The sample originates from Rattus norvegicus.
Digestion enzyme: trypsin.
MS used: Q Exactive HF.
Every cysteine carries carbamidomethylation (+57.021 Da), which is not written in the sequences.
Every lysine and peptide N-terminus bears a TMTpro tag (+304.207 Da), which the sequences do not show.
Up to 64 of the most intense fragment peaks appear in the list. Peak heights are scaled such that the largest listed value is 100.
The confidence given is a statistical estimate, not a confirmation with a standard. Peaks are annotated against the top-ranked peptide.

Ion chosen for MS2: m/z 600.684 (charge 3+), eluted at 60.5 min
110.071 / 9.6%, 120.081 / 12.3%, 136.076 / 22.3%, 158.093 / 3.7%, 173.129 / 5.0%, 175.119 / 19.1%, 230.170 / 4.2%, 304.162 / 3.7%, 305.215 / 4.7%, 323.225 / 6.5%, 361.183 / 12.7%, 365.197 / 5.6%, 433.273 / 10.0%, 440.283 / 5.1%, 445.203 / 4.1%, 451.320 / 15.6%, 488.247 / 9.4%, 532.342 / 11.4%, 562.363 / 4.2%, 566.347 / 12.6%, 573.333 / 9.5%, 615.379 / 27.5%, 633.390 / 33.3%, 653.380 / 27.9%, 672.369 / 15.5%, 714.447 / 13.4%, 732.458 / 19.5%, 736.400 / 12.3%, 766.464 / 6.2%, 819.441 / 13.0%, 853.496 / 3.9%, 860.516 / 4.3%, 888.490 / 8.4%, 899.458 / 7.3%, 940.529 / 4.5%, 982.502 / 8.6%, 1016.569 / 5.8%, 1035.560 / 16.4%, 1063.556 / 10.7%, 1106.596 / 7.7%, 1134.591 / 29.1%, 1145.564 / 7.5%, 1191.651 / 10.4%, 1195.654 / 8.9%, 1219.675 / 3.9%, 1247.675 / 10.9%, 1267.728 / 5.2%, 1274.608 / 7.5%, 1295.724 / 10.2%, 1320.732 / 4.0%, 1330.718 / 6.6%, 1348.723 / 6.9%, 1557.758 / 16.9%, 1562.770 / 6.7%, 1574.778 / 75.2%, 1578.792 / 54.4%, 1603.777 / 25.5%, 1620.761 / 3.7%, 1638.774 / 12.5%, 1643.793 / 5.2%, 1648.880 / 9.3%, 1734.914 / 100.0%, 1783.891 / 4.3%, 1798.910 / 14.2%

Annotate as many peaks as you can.
305.215: cleaved tag, 433.273: b1, 451.320: y1, 532.342: b2, 566.347: y2, 615.379: b3-H2O, 633.390: b3, 653.380: y3, 714.447: b4-H2O, 732.458: b4, 766.464: y4, 853.496: y5, 860.516: b5, 940.529: y6, 1016.569: b7-H2O

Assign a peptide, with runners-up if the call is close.
QVTVQSSLSDK 99%

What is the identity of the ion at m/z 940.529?
The ion y6 gives the peak at m/z 940.529; it corresponds to the last 6 residues (SSLSDK), charge 1+.

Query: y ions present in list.
y1, y2, y3, y4, y5 and y6.